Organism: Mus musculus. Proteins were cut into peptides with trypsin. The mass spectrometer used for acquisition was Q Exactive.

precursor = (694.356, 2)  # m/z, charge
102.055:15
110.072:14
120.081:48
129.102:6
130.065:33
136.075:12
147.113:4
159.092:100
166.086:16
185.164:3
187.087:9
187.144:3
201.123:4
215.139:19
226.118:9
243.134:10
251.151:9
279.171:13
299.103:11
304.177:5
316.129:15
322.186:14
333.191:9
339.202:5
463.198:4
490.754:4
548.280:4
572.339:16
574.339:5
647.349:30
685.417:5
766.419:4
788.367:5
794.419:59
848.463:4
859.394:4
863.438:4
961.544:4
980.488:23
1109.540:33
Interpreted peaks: immonium E = 102.055, immonium H = 110.072, immonium F = 120.081, immonium W = 159.092, y1 = 166.086, int. EI-CO = 215.139, int. EI = 243.134, b2 = 251.151, y2 = 279.171, b3-H2O = 304.177, int. WE = 316.129, b3 = 322.186, int. FWE = 463.198, b8++ = 490.754, b5 = 548.280, b6 = 647.349, a7 = 766.419, b7 = 794.419, b8 = 980.488, b9 = 1109.540
Peptide: HLAPEVFWEIF
Confidence: 99%
Calculated mass: 1386.6972 Da; Bonds covered: 8 of 10; From protein: Actin-binding LIM protein 1 (Ablim1, Q8K4G5); Location: 826-836; Measured neutral mass: 1386.697 Da; Cleavage: one end was not made by the enzyme